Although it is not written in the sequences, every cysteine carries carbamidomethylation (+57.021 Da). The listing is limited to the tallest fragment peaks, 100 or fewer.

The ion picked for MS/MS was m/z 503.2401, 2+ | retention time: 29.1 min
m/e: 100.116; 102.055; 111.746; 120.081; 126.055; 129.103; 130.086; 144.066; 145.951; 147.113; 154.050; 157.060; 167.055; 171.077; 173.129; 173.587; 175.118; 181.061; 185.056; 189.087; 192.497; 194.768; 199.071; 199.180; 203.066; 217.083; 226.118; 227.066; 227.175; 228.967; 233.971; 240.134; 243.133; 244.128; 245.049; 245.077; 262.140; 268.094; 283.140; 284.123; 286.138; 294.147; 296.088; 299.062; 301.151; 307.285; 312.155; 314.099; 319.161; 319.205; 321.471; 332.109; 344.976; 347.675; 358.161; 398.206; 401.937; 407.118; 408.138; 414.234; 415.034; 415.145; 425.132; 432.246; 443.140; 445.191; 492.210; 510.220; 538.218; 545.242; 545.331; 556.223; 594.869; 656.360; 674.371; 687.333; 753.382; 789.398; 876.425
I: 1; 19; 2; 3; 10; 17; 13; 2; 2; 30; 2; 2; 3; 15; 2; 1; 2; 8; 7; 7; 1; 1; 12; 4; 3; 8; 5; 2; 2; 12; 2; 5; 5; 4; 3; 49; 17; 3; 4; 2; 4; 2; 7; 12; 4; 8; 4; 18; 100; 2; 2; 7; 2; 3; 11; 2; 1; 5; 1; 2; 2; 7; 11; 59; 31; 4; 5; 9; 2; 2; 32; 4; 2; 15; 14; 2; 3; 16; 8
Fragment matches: 147.113 y1; 262.140 y2; 319.161 y3; 432.246 y4; 545.331 y5; 674.371 y6; 789.398 y7; 876.425 y8; 217.083 b2; 332.109 b3; 129.103 y1-H2O; 130.086 y1-NH3; 244.128 y2-H2O; 301.151 y3-H2O; 414.234 y4-H2O; 656.360 y6-H2O; 199.071 b2-H2O; 314.099 b3-H2O; 443.140 b4-H2O; 556.223 b5-H2O; 102.055 a1; 189.087 a2; 185.056 internal SD-H2O; 199.180 internal LI-CO; 203.066 internal SD; 227.066 internal DE-H2O; 227.175 internal LI; 243.133 internal EL; 245.077 internal DE; 286.138 internal IGD; 358.161 internal DEL; 445.191 internal SDEL
Likeliest peptide: ESDELIGDK
Assignment confidence: almost certain, 99%
Also possible: none close
Modifications: none | Theoretical neutral mass: 1004.4662 Da | Precursor error: -0.6 ppm | Share of listed intensity explained: 74% | Precursor neutral mass: 1004.466 Da

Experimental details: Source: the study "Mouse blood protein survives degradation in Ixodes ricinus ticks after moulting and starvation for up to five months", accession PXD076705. The sample was sourced from Ixodes ricinus. The study asks whether mouse blood proteins taken up by Ixodes ricinus larvae persist through moulting into nymphs and during later starvation, which is relevant to alpha-Gal sensitisation by ticks. Larvae were fed on mice and moulted into nymphs, and pooled nymphs were analysed at 0, 10 and 20 weeks of starvation. Unfed larvae served as the negative control. Experimental condition: material: whole tick protein extract (pooled ticks). The proteins were cleaved with trypsin. How were the spectra acquired? On Q Exactive HF, using HCD.